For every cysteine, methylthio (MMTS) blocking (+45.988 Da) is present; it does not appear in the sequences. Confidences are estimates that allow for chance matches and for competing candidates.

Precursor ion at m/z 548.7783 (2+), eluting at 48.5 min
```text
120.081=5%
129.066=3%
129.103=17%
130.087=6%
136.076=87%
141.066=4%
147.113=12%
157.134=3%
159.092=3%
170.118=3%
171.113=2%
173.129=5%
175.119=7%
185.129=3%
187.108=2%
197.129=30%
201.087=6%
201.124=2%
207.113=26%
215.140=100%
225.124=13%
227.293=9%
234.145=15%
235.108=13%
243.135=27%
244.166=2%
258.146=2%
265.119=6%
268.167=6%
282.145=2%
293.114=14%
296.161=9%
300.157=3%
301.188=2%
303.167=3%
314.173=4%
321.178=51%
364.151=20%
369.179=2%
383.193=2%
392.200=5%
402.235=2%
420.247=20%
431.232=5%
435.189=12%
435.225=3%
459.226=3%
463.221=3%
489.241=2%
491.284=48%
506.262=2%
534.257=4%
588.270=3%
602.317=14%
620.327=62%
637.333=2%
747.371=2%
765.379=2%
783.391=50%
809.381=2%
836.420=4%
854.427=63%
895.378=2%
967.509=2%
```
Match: ELAYEAVSSK
Match probability: 0.99
Chemical formula: C48H77N11O18
Mass error: -2.5 ppm
Intensity explained: 88%
Backbone bonds with an ion: 9 of 9
Neutral mass: 1095.542 Da
Residues whose order the peaks leave open: none
Peak identities:
```text
120.081=5% <?>
129.066=3% <?>
129.103=17% <y(1)-18>
130.087=6% <y(1)-17>
136.076=87% <imm Y>
141.066=4% <?>
147.113=12% <y(1)>
157.134=3% <internal-LA-28>
159.092=3% <?>
170.118=3% <?>
171.113=2% <internal-AV>
173.129=5% <?>
175.119=7% <?>
185.129=3% <internal-LA>
187.108=2% <internal-VS>
197.129=30% <?>
201.087=6% <internal-EA>
201.124=2% <?>
207.113=26% <internal-AY-28>
215.140=100% <a(2)>
225.124=13% <b(2)-18>
227.293=9% <?>
234.145=15% <y(2)>
235.108=13% <internal-AY>
243.135=27% <b(2)>
244.166=2% <?>
258.146=2% <internal-AVS>
265.119=6% <internal-YE-28>
268.167=6% <?>
282.145=2% <internal-EAV-18>
293.114=14% <internal-YE>
296.161=9% <b(3)-18>
300.157=3% <internal-EAV>
301.188=2% <?>
303.167=3% <y(3)-18>
314.173=4% <b(3)>
321.178=51% <y(3)>
364.151=20% <internal-AYE>
369.179=2% <?>
383.193=2% <y(7)-18^2>
392.200=5% <y(7)^2>
402.235=2% <y(4)-18>
420.247=20% <y(4)>
431.232=5% <?>
435.189=12% <internal-AYEA>
435.225=3% <?>
459.226=3% <b(4)-18>
463.221=3% <internal-YEAV>
489.241=2% <?>
491.284=48% <y(5)>
506.262=2% <?>
534.257=4% <?>
588.270=3% <b(5)-18>
602.317=14% <y(6)-18>
620.327=62% <y(6)>
637.333=2% <?>
747.371=2% <?>
765.379=2% <y(7)-18>
783.391=50% <y(7)>
809.381=2% <?>
836.420=4% <y(8)-18>
854.427=63% <y(8)>
895.378=2% <?>
967.509=2% <y(9)>
```

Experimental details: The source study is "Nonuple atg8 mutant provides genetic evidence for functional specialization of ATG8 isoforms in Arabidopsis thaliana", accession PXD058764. In terms of species, the sample is from Arabidopsis thaliana. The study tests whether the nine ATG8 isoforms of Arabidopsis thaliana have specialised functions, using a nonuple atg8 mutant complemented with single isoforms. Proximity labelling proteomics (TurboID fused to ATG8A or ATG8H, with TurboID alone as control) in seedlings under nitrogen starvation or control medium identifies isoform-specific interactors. Sample conditions: strain: Col-0; material: seedlings, 7-day-old; extract: streptavidin pull-down of biotinylated proteins, on-bead trypsin digest. The peptides result from digestion with trypsin. MS/MS on Orbitrap Exploris 480, fragmentation by HCD.